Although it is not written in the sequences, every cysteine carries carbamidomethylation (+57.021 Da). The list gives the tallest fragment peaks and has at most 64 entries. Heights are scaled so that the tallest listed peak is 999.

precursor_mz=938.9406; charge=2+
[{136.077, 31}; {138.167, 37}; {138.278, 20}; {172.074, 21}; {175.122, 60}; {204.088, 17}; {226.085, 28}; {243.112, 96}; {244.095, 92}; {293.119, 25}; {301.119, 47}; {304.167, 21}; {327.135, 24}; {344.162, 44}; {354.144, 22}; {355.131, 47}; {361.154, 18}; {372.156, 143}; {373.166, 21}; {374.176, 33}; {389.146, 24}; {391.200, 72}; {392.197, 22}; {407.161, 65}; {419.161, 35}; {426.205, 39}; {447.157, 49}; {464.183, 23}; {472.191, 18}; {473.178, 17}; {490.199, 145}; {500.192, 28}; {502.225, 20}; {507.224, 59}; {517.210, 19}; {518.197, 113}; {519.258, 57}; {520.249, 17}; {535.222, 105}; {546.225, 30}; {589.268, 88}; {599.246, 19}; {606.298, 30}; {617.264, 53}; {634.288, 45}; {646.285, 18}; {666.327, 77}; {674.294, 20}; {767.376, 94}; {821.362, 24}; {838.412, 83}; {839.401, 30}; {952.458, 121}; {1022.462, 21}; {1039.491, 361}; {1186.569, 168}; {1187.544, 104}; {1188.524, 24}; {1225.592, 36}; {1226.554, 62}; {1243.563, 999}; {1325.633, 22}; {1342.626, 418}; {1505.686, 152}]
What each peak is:
175.12	y1
304.17	y2
391.20	y3
519.26	y4
666.33	y5
767.38	y6
838.41	y7
952.46	y8
1039.49	y9
520.25	y9++
1186.57	y10
1243.56	y11
1342.63	y12
243.11	b3
372.16	b4
535.22	b5
634.29	b6
374.18	y3-NH3
502.23	y4-NH3
1022.46	y9-NH3
1225.59	y11-H2O
1226.55	y11-NH3
1325.63	y12-NH3
226.09	b3-NH3
354.14	b4-H2O
355.13	b4-NH3
517.21	b5-H2O
518.20	b5-NH3
617.26	b6-NH3
674.29	b7-NH3
821.36	b8-NH3
344.16	a4
507.22	a5
606.30	a6
172.07	internal GN
244.10	internal NE
293.12	internal EY
301.12	internal GNE
407.16	internal NEY
464.18	internal GNEY
136.08	immonium Y
Peptide matches: {"AGNEYVGFSNATFQSER": "high"}
Calculated mass: 1875.8388 Da | Precursor error: +14.9 ppm | Matched intensity: 80% | Bonds covered: 14 of 16 | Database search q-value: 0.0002 | Taxon: Homo sapiens | Peptide ends: one end was not made by the enzyme | Order taken from the database: A1-N3

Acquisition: The specimen is from Homo sapiens. Experimental condition: strain: HK-2; material: cells; treatment: sodium oxalate. Proteolytic enzyme: trypsin. These are HCD spectra acquired on Q Exactive.